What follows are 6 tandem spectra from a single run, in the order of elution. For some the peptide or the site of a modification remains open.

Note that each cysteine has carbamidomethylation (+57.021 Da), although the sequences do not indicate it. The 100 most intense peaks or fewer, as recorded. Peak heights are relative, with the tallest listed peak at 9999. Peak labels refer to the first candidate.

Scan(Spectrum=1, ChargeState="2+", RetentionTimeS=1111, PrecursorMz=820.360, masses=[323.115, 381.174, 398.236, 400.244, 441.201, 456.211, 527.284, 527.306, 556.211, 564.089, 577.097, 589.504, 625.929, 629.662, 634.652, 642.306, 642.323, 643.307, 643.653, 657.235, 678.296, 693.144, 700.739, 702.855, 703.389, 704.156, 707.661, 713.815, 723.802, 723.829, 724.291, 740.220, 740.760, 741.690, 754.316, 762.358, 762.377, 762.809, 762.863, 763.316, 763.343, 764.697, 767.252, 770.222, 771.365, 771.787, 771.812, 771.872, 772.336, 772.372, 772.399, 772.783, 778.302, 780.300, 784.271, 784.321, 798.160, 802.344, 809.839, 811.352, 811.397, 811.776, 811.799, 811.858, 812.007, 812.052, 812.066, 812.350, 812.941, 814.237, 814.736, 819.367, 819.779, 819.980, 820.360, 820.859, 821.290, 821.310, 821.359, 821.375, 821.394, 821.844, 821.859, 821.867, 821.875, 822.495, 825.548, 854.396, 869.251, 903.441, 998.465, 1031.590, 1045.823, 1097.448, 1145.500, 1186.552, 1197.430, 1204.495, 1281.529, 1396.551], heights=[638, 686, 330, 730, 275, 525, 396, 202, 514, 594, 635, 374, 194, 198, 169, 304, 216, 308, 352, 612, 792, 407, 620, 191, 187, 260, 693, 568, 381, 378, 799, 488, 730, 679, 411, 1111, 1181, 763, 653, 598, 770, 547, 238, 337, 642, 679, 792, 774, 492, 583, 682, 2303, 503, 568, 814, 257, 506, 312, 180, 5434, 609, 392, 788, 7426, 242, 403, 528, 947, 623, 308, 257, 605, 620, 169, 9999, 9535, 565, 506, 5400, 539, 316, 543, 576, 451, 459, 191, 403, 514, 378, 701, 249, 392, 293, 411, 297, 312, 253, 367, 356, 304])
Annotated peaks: 398.24 is y(4), 527.28 is y(5) +E, 642.31 is y(6) +D, 1281.53 is y(11), 784.27 is b(6), 1396.55 is b(12), 767.25 is b(6)-NH3, 771.37 is precursor-H3PO4(2+), 811.35 is precursor-H2O(2+), 811.86 is precursor-NH3(2+), 820.36 is precursor(2+), 381.17 is int(EGPP), 771.87 is precursor-H3PO4(2+) M+1, 772.37 is precursor-H3PO4(2+) M+2, 820.86 is precursor(2+) M+1, 821.36 is precursor(2+) M+2
Best candidate: ETKS(ph)EETLDEGPPK
Probability: 85%
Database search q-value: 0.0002

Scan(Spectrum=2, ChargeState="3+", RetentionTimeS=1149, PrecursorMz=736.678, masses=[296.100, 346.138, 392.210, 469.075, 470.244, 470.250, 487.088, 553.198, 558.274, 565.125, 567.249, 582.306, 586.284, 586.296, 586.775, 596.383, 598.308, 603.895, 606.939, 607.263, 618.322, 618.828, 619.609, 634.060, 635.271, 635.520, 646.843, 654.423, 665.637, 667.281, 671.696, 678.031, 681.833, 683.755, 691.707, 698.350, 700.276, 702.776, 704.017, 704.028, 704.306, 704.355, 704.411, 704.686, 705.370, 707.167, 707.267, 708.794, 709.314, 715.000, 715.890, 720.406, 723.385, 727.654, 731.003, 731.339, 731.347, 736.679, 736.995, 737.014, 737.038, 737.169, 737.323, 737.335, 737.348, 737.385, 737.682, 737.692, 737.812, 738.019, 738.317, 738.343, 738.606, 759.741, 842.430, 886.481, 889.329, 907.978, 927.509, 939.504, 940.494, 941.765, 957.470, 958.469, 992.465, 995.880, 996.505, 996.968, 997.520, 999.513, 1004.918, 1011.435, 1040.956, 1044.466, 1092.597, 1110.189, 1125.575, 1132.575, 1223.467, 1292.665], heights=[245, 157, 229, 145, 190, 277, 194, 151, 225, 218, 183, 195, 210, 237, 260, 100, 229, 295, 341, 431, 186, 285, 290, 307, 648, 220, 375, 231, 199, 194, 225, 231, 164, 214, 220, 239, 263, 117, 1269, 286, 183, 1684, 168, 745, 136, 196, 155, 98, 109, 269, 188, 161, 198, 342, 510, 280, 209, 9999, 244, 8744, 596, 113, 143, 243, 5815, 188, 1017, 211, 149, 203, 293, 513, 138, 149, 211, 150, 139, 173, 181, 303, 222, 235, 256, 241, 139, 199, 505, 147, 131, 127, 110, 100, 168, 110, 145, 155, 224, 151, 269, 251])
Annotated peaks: 392.21 is y(4), 842.43 is y(8), 939.50 is y(9) +P, 470.25 is y(9)(2+), 996.51 is y(10) +G, 598.31 is y(12)(2+) +AQ, 1292.67 is y(13) +P, 646.84 is y(13)(2+), 296.10 is b(2) +KS(ph), 635.27 is b(11)(2+), 907.98 is y(18)-H3PO4(2+), 731.35 is b(6)-H2O, 586.28 is b(11)-H3PO4(2+), 704.02 is precursor-H3PO4(3+), 731.00 is precursor-NH3(3+), 736.68 is precursor(3+), 704.36 is precursor-H3PO4(3+) M+1, 704.69 is precursor-H3PO4(3+) M+2, 731.34 is precursor-NH3(3+) M+1, 737.01 is precursor(3+) M+1
Best candidate: KS(ph)PSRLS(ph)PAQGPPQPQSSAK
Probability: 70%
Also possible: KS(ph)PS(ph)RLSPAQGPPQPQSSAK, 15%

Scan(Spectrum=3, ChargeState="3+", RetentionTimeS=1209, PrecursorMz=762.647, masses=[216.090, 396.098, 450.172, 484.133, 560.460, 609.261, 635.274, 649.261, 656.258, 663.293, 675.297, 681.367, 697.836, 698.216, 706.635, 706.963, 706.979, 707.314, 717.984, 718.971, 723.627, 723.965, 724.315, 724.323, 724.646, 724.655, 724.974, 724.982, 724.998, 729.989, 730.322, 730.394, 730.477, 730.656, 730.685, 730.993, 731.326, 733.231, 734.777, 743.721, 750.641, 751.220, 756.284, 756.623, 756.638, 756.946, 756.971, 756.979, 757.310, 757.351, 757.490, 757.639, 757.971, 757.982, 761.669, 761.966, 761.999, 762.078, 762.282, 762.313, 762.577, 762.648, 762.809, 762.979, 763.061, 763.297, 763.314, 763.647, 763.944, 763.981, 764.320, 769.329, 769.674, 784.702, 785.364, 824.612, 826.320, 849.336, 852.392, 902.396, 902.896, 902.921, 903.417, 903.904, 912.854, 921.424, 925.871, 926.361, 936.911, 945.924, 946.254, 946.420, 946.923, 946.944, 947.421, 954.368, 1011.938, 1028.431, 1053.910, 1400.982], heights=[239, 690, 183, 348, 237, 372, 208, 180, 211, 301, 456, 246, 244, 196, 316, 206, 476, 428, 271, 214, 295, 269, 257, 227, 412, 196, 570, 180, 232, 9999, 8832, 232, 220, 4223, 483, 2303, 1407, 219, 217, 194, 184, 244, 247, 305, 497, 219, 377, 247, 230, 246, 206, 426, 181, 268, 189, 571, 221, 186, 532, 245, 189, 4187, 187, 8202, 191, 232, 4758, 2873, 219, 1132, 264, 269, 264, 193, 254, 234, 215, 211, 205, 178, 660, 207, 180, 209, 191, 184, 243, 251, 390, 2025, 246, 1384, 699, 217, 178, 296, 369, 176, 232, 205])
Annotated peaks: 902.40 is y(17)(2+), 945.92 is y(18)(2+) +S, 706.98 is y(20)(3+) +PM, 396.10 is b(3) +S(ph)PM, 698.22 is b(6) +STN, 734.78 is b(14)(2+), 912.85 is b(17)(2+) +VEQ, 936.91 is y(18)-H2O(2+), 729.99 is precursor-H3PO4(3+), 756.64 is precursor-H2O(3+), 762.65 is precursor(3+), 707.31 is y(20)(3+) M+1, 730.32 is precursor-H3PO4(3+) M+1, 730.66 is precursor-H3PO4(3+) M+2, 730.99 is precursor-H3PO4(3+) M+3, 756.97 is precursor-H2O(3+) M+1, 756.98 is precursor-H2O(3+) M+1, 757.31 is precursor-H2O(3+) M+2, 757.64 is precursor-H2O(3+) M+3, 762.98 is precursor(3+) M+1, 763.31 is precursor(3+) M+2, 763.65 is precursor(3+) M+3, 946.42 is y(18)(2+) M+1, 946.92 is y(18)(2+) M+2, 947.42 is y(18)(2+) M+3
Best candidate: S(ph)PMSTNSSVHTGSDVEQDAEK
Probability: 98%
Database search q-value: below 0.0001

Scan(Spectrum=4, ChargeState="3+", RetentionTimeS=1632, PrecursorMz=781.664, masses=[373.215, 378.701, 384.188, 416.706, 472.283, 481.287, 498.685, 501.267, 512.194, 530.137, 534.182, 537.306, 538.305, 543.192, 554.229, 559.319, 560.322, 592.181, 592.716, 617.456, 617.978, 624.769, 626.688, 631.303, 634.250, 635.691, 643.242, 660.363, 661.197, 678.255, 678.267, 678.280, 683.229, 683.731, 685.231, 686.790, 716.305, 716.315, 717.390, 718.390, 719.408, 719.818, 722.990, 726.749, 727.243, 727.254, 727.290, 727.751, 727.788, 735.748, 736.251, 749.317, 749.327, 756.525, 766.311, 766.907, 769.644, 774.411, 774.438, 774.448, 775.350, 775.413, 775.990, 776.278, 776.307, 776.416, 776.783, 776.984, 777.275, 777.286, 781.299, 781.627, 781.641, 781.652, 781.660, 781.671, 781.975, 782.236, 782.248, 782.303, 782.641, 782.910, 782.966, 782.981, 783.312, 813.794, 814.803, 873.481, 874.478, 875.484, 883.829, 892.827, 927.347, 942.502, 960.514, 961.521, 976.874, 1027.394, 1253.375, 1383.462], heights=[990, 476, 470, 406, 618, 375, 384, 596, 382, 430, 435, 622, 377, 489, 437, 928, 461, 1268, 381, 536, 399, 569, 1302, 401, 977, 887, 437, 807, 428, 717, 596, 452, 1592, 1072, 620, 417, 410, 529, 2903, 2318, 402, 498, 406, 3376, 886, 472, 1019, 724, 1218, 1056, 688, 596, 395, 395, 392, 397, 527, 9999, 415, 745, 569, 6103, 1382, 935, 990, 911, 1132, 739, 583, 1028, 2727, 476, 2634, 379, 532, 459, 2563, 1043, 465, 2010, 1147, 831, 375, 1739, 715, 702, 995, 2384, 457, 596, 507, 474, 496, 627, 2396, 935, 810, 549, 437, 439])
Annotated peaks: 373.22 is y(3) +TPR, 472.28 is y(4) +V, 559.32 is y(5) +S, 660.36 is y(6) +T, 717.39 is y(7) +G, 774.41 is y(8) +G, 873.48 is y(9) +V, 960.51 is y(10) +S, 537.31 is y(11)(2+) +L, 512.19 is b(4), 592.18 is b(9)(2+), 635.69 is b(10)(2+) +S, 1383.46 is b(11) +L, 735.75 is b(12)(2+) +S, 813.79 is b(14)(2+) +VG, 892.83 is b(16)(2+) +GT, 378.70 is y(8)-H2O(2+), 942.50 is y(10)-H2O, 543.19 is b(9)-H3PO4(2+), 1253.38 is b(10)-NH3, 626.69 is b(10)-H2O(2+), 643.24 is b(11)-H3PO4(2+), 683.23 is b(11)-H2O(2+), 726.75 is b(12)-H2O(2+), 776.28 is b(13)-H2O(2+), 776.78 is b(13)-NH3(2+), 883.83 is b(16)-H2O(2+), 927.35 is b(17)-H2O(2+), 976.87 is b(18)-H2O(2+), 1027.39 is b(19)-H2O(2+), 775.99 is precursor-NH3(3+), 781.66 is precursor(3+), 560.32 is y(5) M+1, 683.73 is b(11)-H2O(2+) M+1, 718.39 is y(7) M+1, 727.25 is b(12)-H2O(2+) M+1, 727.75 is b(12)-H2O(2+) M+2, 736.25 is b(12)(2+) M+1, 777.29 is b(13)-NH3(2+) M+1, 874.48 is y(9) M+1, 961.52 is y(10) M+1
Best candidate: RTSS(ph)TCS(ph)NESLSVGGTSVTPR
Probability: 25%
Also possible: RTS(ph)STCS(ph)NESLSVGGTSVTPR, 20%; RT(ph)SSTCS(ph)NESLSVGGTSVTPR, 10%; RTS(ph)S(ph)TCSNESLSVGGTSVTPR, 10%

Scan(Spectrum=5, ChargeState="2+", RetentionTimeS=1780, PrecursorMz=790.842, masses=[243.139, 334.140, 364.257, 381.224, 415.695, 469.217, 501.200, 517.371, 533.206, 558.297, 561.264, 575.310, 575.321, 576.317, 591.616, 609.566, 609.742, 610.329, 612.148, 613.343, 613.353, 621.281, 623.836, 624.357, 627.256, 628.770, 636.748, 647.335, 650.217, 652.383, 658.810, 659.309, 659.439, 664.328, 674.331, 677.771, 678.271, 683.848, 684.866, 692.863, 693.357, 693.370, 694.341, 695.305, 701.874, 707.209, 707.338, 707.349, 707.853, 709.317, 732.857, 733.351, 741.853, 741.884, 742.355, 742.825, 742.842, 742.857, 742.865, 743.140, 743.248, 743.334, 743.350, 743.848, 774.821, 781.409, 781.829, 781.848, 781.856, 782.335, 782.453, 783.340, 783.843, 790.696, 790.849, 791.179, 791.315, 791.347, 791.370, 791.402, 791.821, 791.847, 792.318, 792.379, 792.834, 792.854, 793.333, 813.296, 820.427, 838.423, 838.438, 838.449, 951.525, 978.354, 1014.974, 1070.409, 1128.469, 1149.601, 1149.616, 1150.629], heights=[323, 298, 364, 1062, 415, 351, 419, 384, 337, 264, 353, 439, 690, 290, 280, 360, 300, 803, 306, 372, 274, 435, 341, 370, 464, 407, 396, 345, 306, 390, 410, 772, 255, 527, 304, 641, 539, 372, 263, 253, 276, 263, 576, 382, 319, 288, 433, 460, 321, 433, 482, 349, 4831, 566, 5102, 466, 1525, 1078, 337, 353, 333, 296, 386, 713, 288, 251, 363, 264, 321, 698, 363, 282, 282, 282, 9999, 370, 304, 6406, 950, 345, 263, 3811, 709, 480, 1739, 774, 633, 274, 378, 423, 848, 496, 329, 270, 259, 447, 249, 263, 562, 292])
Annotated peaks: 381.22 is y(3) +PHK, 652.38 is y(6) +SLA, 781.41 is y(7) +E, 838.44 is y(8) +G, 951.53 is y(9) +L, 1149.62 is y(11) +PT, 575.32 is y(11)(2+), 658.81 is y(12)(2+) +S(ph), 707.34 is y(13)(2+) +P, 743.25 is b(6), 820.43 is y(8)-H2O, 612.15 is b(5)-H2O, 741.85 is precursor-H3PO4(2+), 781.83 is precursor-H2O(2+), 782.34 is precursor-NH3(2+), 742.36 is precursor-H3PO4(2+) M+1, 742.86 is precursor-H3PO4(2+) M+2, 1150.63 is y(11) M+1
Best candidate: S(ph)PS(ph)PTLGESLAPHK
Probability: 99%
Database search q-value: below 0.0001

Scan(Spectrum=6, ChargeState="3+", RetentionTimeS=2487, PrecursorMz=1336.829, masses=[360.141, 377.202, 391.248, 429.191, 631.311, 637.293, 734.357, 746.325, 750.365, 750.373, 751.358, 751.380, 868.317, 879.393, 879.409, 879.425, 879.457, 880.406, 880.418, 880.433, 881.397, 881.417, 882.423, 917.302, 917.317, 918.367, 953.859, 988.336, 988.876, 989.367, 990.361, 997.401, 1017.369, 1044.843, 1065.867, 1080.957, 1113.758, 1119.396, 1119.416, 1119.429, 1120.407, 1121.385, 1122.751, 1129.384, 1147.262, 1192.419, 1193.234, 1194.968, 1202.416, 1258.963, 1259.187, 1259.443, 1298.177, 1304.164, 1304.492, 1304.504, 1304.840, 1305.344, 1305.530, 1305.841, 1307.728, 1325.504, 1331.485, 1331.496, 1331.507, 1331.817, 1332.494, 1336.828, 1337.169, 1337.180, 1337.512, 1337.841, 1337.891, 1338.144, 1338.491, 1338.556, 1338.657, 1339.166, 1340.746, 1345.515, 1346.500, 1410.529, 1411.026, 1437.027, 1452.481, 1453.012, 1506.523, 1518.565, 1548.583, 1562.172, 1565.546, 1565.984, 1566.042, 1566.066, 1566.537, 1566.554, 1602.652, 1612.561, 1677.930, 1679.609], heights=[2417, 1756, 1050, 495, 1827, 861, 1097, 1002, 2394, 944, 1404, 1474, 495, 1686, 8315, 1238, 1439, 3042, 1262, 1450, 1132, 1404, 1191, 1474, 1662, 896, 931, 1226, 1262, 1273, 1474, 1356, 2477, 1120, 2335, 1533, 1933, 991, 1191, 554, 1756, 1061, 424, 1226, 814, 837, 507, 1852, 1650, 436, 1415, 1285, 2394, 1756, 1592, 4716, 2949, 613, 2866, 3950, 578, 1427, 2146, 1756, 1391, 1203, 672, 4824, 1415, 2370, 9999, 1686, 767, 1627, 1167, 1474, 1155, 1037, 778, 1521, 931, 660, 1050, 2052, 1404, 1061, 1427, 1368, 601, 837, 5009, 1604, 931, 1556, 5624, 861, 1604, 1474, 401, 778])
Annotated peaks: 377.20 is y(3) +TEK, 917.32 is y(7), 988.34 is y(8) +A, 1119.40 is y(9) +M, 868.32 is y(14)(2+), 988.88 is y(17)(2+) +AGL, 1452.48 is y(24)(2+), 1565.55 is y(26)(2+) +PE, 1679.61 is y(28)(2+) +VE, 360.14 is b(3) +EET, 750.37 is b(7), 879.41 is b(8) +E, 997.40 is y(18)-H3PO4(2+), 1192.42 is y(20)-H2O(2+), 1304.16 is precursor-H3PO4(3+), 1336.83 is precursor(3+), 880.41 is b(8) M+1, 1304.49 is precursor-H3PO4(3+) M+1, 1304.50 is precursor-H3PO4(3+) M+1, 1304.84 is precursor-H3PO4(3+) M+2, 1337.17 is precursor(3+) M+1, 1566.04 is y(26)(2+) M+1, 1566.55 is y(26)(2+) M+2
Best candidate: EETPPPVEPEEEEDT(ph)EDAGLDDWEAMAS(ph)DEETEK
Probability: 85%
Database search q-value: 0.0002

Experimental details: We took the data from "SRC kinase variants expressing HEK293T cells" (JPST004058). The biological source of the sample is Homo sapiens. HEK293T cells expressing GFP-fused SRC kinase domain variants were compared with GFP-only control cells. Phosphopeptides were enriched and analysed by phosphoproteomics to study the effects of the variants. For digestion, trypsin was used.